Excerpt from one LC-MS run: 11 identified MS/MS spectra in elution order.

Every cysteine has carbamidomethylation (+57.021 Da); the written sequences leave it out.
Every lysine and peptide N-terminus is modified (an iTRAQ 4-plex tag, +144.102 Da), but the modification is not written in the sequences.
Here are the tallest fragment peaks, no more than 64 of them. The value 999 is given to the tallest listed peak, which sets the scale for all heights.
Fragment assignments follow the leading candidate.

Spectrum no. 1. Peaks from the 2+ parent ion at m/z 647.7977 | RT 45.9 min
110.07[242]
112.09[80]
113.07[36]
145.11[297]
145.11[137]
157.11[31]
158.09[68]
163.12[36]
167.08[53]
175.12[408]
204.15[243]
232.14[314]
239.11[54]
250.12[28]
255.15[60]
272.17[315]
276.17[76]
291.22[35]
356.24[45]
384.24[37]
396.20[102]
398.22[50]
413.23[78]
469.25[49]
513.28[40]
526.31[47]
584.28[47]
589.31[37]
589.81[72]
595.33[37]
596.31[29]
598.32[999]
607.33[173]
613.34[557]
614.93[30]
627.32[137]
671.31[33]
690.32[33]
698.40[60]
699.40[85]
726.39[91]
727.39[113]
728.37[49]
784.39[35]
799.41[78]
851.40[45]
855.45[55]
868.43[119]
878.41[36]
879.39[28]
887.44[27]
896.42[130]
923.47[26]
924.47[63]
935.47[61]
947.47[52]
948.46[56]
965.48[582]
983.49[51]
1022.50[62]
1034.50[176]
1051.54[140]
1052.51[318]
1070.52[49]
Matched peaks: imm H (110.07); imm R-NH3 (112.09); intact tag (145.11); y1-H2O (157.11); y1-NH3 (158.09); y1 (175.12); a1 (204.15); b1 (232.14); HT internal (239.11); y2 (276.17); y3-NH3 (396.20); b3-H3PO4 (398.22); y3 (413.23); b4-H3PO4 (469.25); y4 (526.31); b5-H3PO4 (584.28); y5-H2O (595.33); y5-NH3 (596.31); y5 (613.34); b6-H3PO4 (671.31); y6 (728.37); b7-H3PO4 (784.39); y7 (799.41); y8-H3PO4 (868.43); y9-H3PO4 (965.48); b9-H3PO4 (1022.50)
Interpretation: SPS[Phospho]ADSIHTR
Certainty: high, 98%
Calculated monoisotopic mass: 1293.5836 Da
From protein: Phosphatidylinositide phosphatase SAC2 (Inpp5f, Q8CDA1)

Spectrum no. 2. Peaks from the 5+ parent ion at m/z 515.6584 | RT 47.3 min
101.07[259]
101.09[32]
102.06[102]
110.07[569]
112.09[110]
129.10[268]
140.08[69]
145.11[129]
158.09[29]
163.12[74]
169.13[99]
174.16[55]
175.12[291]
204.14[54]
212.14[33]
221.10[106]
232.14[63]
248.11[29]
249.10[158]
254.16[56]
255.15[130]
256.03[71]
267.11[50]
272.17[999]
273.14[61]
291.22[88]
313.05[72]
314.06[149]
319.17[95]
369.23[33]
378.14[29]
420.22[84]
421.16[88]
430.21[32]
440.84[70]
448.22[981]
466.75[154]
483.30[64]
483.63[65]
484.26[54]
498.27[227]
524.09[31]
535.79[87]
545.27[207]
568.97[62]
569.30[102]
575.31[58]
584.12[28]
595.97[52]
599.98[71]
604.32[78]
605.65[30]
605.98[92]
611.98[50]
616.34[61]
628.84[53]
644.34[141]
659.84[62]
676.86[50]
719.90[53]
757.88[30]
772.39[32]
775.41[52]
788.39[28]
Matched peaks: imm Q (101.07); imm E (102.06); imm H (110.07); imm R-NH3 (112.09); intact tag (145.11); y1-NH3 (158.09); y1 (175.12); a1 (204.14); b1 (232.14); HE-H2O internal (249.10); y2-H2O (254.16); y2-NH3 (255.15); HE internal (267.11); y2 (272.17); b2 (319.17); a3 (420.22); b3-H2O (430.21); b3 (448.22); y4 (498.27); b4 (545.27); a5 (616.34); b5 (644.34); y11-H3PO4++ (719.90); b6 (772.39)
Interpretation: SSEPVQHEENIRKSS[Phospho]PEPR
Certainty: fairly high, 85%
Other candidates: SSEPVQHEENIRKS[Phospho]SPEPR, very low, 15%
The peaks do not settle the modification site.
Calculated monoisotopic mass: 2573.2479 Da
From protein: Tight junction protein 2 (Tjp2, Q9Z0U1)

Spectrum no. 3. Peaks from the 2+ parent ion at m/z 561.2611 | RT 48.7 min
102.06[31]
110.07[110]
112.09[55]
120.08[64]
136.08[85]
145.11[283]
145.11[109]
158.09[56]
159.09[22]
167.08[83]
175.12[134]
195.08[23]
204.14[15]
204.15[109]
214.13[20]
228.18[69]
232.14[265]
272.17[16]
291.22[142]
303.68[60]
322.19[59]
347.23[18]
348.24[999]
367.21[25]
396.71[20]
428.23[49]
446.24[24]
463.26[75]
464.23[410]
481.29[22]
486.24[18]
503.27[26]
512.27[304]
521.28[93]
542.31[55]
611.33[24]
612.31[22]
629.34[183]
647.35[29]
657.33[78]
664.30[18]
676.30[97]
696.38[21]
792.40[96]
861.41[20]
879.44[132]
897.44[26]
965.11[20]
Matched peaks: imm Y (136.08); intact tag (145.11); a1 (204.15); b1 (232.14); y1 (291.22); y2 (348.24); a2 (367.21); y6-H3PO4++ (396.71); y3-NH3 (446.24); y3 (463.26); b3-H3PO4 (464.23); parent-H3PO4++ (512.27); y4-H2O (542.31); y5-H3PO4 (629.34); b5-H3PO4 (676.30); y6-H3PO4 (792.40)
Interpretation: SYS[Phospho]PDGK
Certainty: high, 99%
Calculated monoisotopic mass: 1120.5045 Da

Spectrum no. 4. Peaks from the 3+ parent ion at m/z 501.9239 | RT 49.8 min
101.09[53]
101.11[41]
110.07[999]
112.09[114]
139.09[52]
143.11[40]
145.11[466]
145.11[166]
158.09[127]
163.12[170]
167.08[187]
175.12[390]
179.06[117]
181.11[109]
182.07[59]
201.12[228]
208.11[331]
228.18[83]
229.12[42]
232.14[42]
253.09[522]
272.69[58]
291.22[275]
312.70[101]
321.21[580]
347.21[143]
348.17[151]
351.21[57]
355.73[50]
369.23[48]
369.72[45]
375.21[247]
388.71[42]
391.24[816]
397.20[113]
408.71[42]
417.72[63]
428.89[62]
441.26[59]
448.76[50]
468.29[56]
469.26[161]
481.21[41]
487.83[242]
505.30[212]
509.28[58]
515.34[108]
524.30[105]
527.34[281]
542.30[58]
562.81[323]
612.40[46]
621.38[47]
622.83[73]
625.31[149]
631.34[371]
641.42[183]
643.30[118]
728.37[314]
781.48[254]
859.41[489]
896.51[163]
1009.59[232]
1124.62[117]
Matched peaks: imm H (110.07); imm R-NH3 (112.09); intact tag (145.11); DL-CO internal (201.12); DL internal (229.12); y3++ (272.69); y1 (291.22); y4-NH3++ (312.70); y4++ (321.21); PPR internal (351.21); y5-H3PO4++ (355.73); y6-H3PO4++ (391.24); b2 (397.20); y7-H3PO4++ (448.76); parent-H3PO4+++ (469.26); y8-H3PO4++ (505.30); y3-NH3 (527.34); y9-H3PO4++ (562.81); b4 (625.31); y4 (641.42); y6-H3PO4 (781.48); y7-H3PO4 (896.51); y8-H3PO4 (1009.59); y9-H3PO4 (1124.62)
Interpretation: HDLDAS[Phospho]PPRK
Certainty: high, 99%
Calculated monoisotopic mass: 1502.7486 Da
From protein: BUD13 homolog (Bud13, Q8R149)

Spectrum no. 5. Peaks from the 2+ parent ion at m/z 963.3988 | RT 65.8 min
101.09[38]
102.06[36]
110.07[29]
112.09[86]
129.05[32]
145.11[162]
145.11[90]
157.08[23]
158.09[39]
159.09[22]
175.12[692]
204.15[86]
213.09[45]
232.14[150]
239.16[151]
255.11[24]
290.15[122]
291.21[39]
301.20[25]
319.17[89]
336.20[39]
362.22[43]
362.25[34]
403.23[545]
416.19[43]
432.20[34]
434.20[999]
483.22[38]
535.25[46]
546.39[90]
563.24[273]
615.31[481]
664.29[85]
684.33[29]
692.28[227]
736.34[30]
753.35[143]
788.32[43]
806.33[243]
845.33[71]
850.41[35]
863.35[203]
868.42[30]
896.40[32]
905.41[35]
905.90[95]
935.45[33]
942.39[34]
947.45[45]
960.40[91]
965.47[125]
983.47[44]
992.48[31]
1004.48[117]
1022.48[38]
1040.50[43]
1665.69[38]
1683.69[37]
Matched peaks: imm E (102.06); imm R-NH3 (112.09); intact tag (145.11); y1-NH3 (158.09); y1 (175.12); a1 (204.15); PD internal (213.09); b1 (232.14); y2 (290.15); b2 (319.17); y3 (403.23); b3-H2O (416.19); b3 (434.20); a4 (535.25); b4 (563.24); y5 (615.31); a5 (664.29); y6-H3PO4 (684.33); b5 (692.28); b6-H2O (788.32); b6 (806.33); b7-H2O (845.33); b7 (863.35); y8-H3PO4 (868.42); b8-H2O (942.39); b8 (960.40); y9-H3PO4 (965.47); y10-H3PO4 (1022.48)
Interpretation: SSDEENGPPSS[Phospho]PDLDR
Certainty: fairly high, 95%
Calculated monoisotopic mass: 1924.7809 Da
From protein: Proline-rich AKT1 substrate 1 (Akt1s1, Q9D1F4)

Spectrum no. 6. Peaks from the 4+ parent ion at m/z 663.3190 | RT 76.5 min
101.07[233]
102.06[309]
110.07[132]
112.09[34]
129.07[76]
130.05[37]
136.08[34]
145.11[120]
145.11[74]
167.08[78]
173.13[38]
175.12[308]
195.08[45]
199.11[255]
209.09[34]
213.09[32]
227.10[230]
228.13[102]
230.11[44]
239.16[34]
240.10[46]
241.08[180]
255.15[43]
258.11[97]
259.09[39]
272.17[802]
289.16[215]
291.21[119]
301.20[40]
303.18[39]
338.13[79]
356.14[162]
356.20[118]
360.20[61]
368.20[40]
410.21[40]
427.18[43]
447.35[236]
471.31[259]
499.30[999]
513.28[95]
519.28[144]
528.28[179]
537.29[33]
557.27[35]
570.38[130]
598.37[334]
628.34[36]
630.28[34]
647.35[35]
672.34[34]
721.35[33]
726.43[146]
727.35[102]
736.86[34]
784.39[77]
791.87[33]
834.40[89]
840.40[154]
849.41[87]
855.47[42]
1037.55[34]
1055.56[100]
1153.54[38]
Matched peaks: imm Q (101.07); imm E (102.06); imm R-NH3 (112.09); intact tag (145.11); y1 (175.12); EP-CO internal (199.11); EP-H2O internal (209.09); EP internal (227.10); VQ internal (228.13); QE-CO internal (230.11); QE-H2O internal (240.10); EE-H2O internal (241.08); y2-NH3 (255.15); QE internal (258.11); EE internal (259.09); y2 (272.17); b2 (289.16); EPE-H2O internal (338.13); EPE internal (356.14); b3-H2O (368.20); PEEA internal (427.18); a4 (471.31); b4 (499.30); y8-H3PO4++ (528.28); y5-H3PO4 (557.27); a5 (570.38); b5 (598.37); EPKE internal (628.34); b6 (726.43); y14-H3PO4++ (849.41); b7 (855.47); y8-H3PO4 (1055.56); y8 (1153.54)
Interpretation: GSPIVQEPEEASEPKEESS[Phospho]PR
Certainty: fairly high, 85%
Other candidates: GSPIVQEPEEASEPKEES[Phospho]SPR, very low, 5%
The peaks do not settle the modification site.
Calculated monoisotopic mass: 2649.2415 Da
From protein: Ankyrin-2 (Ank2, Q8C8R3)

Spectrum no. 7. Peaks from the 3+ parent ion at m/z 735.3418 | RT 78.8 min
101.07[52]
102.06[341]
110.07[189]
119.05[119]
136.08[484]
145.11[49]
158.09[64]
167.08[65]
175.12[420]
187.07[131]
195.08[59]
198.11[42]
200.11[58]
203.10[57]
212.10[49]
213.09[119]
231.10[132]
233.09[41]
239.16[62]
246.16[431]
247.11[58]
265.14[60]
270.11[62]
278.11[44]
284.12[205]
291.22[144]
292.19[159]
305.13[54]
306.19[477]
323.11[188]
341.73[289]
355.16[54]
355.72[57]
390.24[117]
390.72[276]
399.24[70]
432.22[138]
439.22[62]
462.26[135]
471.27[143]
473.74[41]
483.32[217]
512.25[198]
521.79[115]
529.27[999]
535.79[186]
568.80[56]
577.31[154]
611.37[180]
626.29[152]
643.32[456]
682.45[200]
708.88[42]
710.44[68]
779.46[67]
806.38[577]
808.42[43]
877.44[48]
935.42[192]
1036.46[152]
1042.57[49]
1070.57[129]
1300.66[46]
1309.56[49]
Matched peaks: imm Q (101.07); imm E (102.06); imm Y (136.08); intact tag (145.11); y1-NH3 (158.09); y1 (175.12); GE internal (187.07); ET-CO internal (203.10); NP internal (212.10); ET-H2O internal (213.09); ET internal (231.10); y2 (246.16); y5++ (265.14); YN internal (278.11); PGE internal (284.12); b4-H3PO4++ (306.19); PGEA internal (355.16); b5-H3PO4++ (355.72); b6-H3PO4++ (399.24); y4 (432.22); b6-H2O++ (439.22); b8-H3PO4++ (471.27); b3-H3PO4 (483.32); y5-NH3 (512.25); y5 (529.27); b9-H3PO4++ (535.79); b4-H3PO4 (611.37); y6-NH3 (626.29); y6 (643.32); b5-H3PO4 (710.44); y7 (806.38); b5 (808.42); b6-H2O (877.44); y8 (935.42); y9 (1036.46); b9-H3PO4 (1070.57); b11-H3PO4 (1300.66); y12 (1309.56)
Interpretation: RIS[Phospho]QVSSGETEYNPGEAR
Certainty: high, 99%
Calculated monoisotopic mass: 2203.0028 Da
From protein: Neurobeachin-like protein 2 (Nbeal2, Q6ZQA0)

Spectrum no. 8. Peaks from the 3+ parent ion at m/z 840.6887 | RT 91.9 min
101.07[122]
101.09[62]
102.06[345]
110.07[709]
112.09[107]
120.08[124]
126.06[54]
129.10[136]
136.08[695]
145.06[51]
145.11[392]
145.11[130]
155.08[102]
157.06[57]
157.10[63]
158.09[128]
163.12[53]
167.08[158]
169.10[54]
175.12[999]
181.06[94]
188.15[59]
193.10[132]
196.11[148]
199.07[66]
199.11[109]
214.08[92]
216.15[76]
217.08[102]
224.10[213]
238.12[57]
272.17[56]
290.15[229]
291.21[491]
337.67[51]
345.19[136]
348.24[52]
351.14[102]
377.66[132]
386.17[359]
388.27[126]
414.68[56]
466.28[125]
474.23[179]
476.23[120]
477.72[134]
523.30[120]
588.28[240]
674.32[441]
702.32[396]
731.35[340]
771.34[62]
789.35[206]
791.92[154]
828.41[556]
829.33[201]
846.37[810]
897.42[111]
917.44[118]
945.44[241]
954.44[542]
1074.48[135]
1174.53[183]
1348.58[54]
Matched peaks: imm E (102.06); imm R-NH3 (112.09); GV-CO internal (129.10); imm Y (136.08); SG internal (145.06); intact tag (145.11); PG internal (155.08); GV internal (157.10); y1-NH3 (158.09); y1 (175.12); a1 (188.15); ES-H2O internal (199.07); PT internal (199.11); b1 (216.15); ES internal (217.08); y2 (290.15); y5++ (337.67); b2 (345.19); b3 (474.23); y3 (476.23); y9-H3PO4++ (477.72); b4 (588.28); y5 (674.32); b5 (702.32); y6 (731.35); b6-H2O (771.34); b6 (789.35); y7 (828.41); b7 (846.37); y8-H3PO4 (897.42); a8 (917.44); b8 (945.44); y9-H3PO4 (954.44); b9 (1074.48); y11-H3PO4 (1174.53); y13-H3PO4 (1348.58)
Interpretation: AEENNSGVESSGYGS[Phospho]PGPTWDR
Certainty: high, 99%
Calculated monoisotopic mass: 2519.0360 Da
From protein: ATP-dependent RNA helicase A (Dhx9, O70133)

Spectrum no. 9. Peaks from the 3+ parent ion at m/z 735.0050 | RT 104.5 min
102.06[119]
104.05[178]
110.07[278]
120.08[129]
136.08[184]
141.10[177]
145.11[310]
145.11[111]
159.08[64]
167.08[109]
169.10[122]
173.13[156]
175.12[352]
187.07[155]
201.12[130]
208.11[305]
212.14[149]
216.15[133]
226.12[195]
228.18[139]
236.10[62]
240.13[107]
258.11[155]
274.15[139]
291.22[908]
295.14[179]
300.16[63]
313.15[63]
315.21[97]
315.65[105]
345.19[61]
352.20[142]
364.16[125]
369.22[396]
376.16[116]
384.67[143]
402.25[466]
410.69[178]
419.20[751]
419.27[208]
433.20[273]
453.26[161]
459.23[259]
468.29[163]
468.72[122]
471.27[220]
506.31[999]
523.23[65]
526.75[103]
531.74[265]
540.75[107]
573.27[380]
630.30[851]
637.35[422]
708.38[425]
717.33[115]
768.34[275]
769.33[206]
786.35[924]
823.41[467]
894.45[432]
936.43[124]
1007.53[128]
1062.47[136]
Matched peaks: imm E (102.06); imm M (104.05); PA-CO internal (141.10); intact tag (145.11); AD-CO internal (159.08); PA internal (169.10); SL-CO internal (173.13); AD internal (187.07); SL internal (201.12); PAG internal (226.12); ADA internal (258.11); b1 (274.15); y1 (291.22); LAD internal (300.16); PAGS internal (313.15); b2 (345.19); y2-NH3 (402.25); y2 (419.27); b3 (459.23); y3 (506.31); b4 (573.27); b5 (630.30); y4 (637.35); y5 (708.38); b6 (717.33); b7-H3PO4 (786.35); y6 (823.41); y7 (894.45); y8 (1007.53)
Interpretation: EANNGSS[Phospho]PAGSLADAMSQK
Certainty: fairly high, 95%
Calculated monoisotopic mass: 2201.9868 Da
From protein: Signal transducer and activator of transcription 5B (Stat5b, P42232)

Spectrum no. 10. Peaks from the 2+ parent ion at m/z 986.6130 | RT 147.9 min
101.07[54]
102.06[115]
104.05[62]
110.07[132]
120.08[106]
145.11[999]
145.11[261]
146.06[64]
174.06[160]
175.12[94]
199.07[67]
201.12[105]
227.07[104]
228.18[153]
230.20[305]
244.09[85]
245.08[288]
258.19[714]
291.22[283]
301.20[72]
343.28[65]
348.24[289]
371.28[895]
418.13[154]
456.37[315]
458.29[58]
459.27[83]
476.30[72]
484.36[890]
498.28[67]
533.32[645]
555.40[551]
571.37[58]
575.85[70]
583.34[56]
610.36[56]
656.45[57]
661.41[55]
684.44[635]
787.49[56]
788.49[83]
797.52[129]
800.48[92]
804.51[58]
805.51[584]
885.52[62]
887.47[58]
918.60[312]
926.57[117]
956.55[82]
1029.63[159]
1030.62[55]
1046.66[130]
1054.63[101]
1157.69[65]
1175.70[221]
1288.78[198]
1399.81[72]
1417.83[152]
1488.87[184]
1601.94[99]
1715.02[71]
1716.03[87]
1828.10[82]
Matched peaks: imm Q (101.07); imm E (102.06); intact tag (145.11); a1 (230.20); b1 (258.19); y1 (291.22); a2 (343.28); y2 (348.24); b2 (371.28); a3 (456.37); y3-H2O (458.29); y3-NH3 (459.27); y3 (476.30); b3 (484.36); y4 (533.32); b4 (555.40); QLKG internal (571.37); a5 (656.45); b5 (684.44); y5-NH3 (788.49); b6 (797.52); y5 (805.51); y6 (918.60); b7 (926.57); y7-NH3 (1029.63); y7 (1046.66); b8 (1054.63); y8-H2O (1157.69); y8 (1175.70); y9 (1288.78); y10-H2O (1399.81); y10 (1417.83); y11 (1488.87); y12 (1601.94); y13 (1715.02); y13 13C (1716.03)
Interpretation: ILLAELEQLKGQGK
Certainty: high, 99%
Calculated monoisotopic mass: 1971.2094 Da
From protein: Vimentin (Vim, P20152)

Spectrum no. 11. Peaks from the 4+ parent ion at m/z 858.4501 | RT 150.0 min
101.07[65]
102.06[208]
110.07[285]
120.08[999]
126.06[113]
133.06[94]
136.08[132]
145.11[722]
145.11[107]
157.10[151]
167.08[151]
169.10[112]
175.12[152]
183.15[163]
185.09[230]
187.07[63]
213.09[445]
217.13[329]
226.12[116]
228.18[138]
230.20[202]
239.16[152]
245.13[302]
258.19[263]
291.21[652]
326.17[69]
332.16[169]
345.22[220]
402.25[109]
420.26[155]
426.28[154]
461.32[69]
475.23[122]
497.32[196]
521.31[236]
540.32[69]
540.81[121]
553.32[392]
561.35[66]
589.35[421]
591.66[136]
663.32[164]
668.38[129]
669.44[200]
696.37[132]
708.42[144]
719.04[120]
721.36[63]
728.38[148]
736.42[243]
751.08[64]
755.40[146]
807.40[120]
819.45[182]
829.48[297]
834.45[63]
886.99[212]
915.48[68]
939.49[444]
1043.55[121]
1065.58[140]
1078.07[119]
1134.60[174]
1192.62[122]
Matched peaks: imm E (102.06); imm F (120.08); intact tag (145.11); SP-CO internal (157.10); SP-H2O internal (167.08); SP internal (185.09); PF-CO internal (217.13); a1 (230.20); PF internal (245.13); b1 (258.19); y1 (291.21); SPF internal (332.16); b2 (345.22); y2-H2O (402.25); y2 (420.26); y3 (521.31); y11+++ (553.32); a4 (561.35); b4 (589.35); y12+++ (591.66); y4 (668.38); a5 (708.42); PFFTLD internal (721.36); b5 (736.42); y5 (755.40); b6-H2O (819.45); y11++ (829.48); y12++ (886.99); y7 (939.49); y15++ (1043.55); b8 (1065.58); y16-H3PO4++ (1078.07); y17-H3PO4++ (1134.60)
Interpretation: LSPFFTLDLS[Phospho]PTDDKSSKPSSFTEK
Certainty: fairly high, 85%
Calculated monoisotopic mass: 3429.7444 Da
From protein: Rho GTPase-activating protein 32 (Arhgap32, Q811P8)

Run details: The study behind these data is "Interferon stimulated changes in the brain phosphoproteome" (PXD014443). Species of origin: Mus musculus. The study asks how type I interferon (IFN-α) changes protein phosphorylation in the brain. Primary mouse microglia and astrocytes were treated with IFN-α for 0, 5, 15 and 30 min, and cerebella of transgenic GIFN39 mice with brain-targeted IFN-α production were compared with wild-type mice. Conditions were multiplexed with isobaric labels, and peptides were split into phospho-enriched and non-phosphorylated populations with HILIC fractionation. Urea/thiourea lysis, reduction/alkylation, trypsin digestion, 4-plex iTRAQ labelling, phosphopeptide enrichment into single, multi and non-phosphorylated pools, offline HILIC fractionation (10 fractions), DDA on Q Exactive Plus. Sample conditions: material: primary astrocytes; extract: singly phosphorylated peptides; fraction: 2. The protein sample was treated with trypsin for digestion.